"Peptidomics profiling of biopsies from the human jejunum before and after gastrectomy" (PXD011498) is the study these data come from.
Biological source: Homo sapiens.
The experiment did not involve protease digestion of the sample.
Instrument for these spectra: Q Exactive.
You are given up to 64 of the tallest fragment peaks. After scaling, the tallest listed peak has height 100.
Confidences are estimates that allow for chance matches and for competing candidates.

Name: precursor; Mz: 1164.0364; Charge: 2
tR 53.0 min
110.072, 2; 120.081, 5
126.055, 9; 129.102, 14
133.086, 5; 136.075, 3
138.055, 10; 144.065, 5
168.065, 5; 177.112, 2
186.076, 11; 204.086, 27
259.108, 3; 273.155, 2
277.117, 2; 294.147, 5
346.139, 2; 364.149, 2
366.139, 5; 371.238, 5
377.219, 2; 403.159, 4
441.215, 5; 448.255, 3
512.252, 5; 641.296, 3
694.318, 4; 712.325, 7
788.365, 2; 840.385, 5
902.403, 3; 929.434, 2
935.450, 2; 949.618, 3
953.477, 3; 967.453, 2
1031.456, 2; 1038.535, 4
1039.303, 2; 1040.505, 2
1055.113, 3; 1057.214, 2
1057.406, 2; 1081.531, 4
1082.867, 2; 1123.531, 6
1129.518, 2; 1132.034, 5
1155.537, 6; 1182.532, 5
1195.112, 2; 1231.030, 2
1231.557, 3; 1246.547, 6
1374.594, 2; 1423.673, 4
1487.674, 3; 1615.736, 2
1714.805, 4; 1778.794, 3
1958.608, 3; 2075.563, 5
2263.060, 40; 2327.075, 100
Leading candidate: [+42.0106]-SFSGKYQLQSQENFEAFM[+15.9949]K (99%)
Calculated mass: 2326.0576 Da
Matched intensity: 31%
Backbone bonds with an ion: 14 of 18
Source protein: Fatty acid-binding protein, liver (FABP1, P07148)
Residues: 2-20
Protein's organism: Homo sapiens
Ions assigned: {"120.08": "imm F", "129.10": "y1-H2O", "136.08": "imm Y", "259.11": "b2-H2O", "273.16": "SGK internal", "277.12": "b2", "294.15": "y2", "346.14": "b3-H2O", "364.15": "b3", "377.22": "y3-CH4SO", "403.16": "b4-H2O", "441.22": "y3", "448.26": "y4-CH4SO", "512.25": "y4", "641.30": "y5", "694.32": "b6-H2O", "712.33": "b6", "788.37": "y6", "840.39": "b7", "902.40": "y7", "935.45": "b8-H2O", "953.48": "b8", "967.45": "y8-CH4SO", "1031.46": "y8", "1081.53": "b9", "1132.03": "p-CH4SO++", "1182.53": "y10-CH4SO", "1246.55": "y10", "1374.59": "y11", "1423.67": "y12-CH4SO", "1487.67": "y12", "1615.74": "y13", "1714.81": "y14-CH4SO", "1778.79": "y14"}